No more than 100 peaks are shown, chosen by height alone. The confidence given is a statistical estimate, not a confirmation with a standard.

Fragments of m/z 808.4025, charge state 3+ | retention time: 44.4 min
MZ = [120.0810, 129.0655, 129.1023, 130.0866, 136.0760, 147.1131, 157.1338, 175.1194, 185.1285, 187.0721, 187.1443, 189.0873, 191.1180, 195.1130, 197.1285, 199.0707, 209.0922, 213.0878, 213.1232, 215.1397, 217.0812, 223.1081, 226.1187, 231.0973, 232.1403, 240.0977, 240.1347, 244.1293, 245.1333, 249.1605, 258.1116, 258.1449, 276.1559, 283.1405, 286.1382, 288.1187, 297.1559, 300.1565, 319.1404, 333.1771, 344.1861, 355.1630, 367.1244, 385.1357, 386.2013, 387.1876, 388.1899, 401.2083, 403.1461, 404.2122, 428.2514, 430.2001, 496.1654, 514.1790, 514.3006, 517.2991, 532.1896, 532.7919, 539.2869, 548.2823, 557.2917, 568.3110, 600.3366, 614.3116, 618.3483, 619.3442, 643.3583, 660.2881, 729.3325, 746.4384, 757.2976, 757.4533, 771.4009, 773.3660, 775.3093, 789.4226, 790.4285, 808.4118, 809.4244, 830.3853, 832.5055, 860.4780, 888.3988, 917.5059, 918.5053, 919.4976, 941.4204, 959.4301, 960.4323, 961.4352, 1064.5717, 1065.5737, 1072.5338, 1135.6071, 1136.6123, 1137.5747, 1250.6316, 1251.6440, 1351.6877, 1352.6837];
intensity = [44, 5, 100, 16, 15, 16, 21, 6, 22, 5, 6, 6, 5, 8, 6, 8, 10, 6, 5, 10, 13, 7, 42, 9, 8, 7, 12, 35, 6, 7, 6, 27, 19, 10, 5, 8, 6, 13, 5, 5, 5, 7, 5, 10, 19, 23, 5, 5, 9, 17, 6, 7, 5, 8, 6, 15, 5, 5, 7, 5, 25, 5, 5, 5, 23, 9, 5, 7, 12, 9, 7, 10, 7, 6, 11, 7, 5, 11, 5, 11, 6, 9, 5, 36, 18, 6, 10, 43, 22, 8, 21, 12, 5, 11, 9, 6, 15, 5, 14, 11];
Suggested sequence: LADKEGDTEITDAFGNKTIQEK (near certain)
Matched intensity: 71%
Peaks accounted for: 120.0810 imm(F), 129.1023 y(1)-H2O, 130.0866 y(1)-NH3, 147.1131 y(1), 157.1338 a(2), 185.1285 b(2), 187.0721 int. AD, 187.1443 int. IT-CO, 189.0873 int. DT-CO, 197.1285 int. IT-H2O, 199.0707 int. DT-H2O, 213.0878 int. TE-H2O, 215.1397 int. IT, 217.0812 int. DT, 231.0973 int. TE, 244.1293 int. DK, 245.1333 int. DK M+1, 258.1449 y(2)-H2O, 276.1559 y(2), 288.1187 int. TDA, 300.1565 b(3), 319.1404 int. FGN, 386.2013 y(3)-H2O, 387.1876 y(3)-NH3, 388.1899 y(3)-NH3 M+1, 403.1461 int. EGDT, 404.2122 y(3), 428.2514 b(4), 517.2991 y(4), 532.7919 y(9)++, 539.2869 b(5)-H2O, 557.2917 b(5), 568.3110 y(10)++, 600.3366 y(5)-H2O, 614.3116 b(6), 618.3483 y(5), 729.3325 b(7), 746.4384 y(6), 773.3660 b(15)-H2O++, 830.3853 b(8), 860.4780 y(7), 917.5059 y(8), 918.5053 y(8) M+1, 941.4204 b(9)-H2O, 959.4301 b(9), 960.4323 b(9) M+1, 961.4352 b(9) M+2, 1064.5717 y(9), 1065.5737 y(9) M+1, 1072.5338 b(10), 1135.6071 y(10), 1136.6123 y(10) M+1, 1250.6316 y(11), 1251.6440 y(11) M+1, 1351.6877 y(12), 1352.6837 y(12) M+1

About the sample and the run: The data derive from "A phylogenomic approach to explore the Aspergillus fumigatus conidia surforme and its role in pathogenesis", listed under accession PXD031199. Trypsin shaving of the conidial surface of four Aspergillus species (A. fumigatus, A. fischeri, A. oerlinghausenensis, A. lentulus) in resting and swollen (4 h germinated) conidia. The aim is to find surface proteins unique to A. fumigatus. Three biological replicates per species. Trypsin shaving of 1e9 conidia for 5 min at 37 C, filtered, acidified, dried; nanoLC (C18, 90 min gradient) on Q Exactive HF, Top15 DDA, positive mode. Sample conditions: material: conidial surface peptides (trypsin shaving); medium: potato dextrose agar. Digestion enzyme: trypsin. These spectra were measured on Q Exactive HF.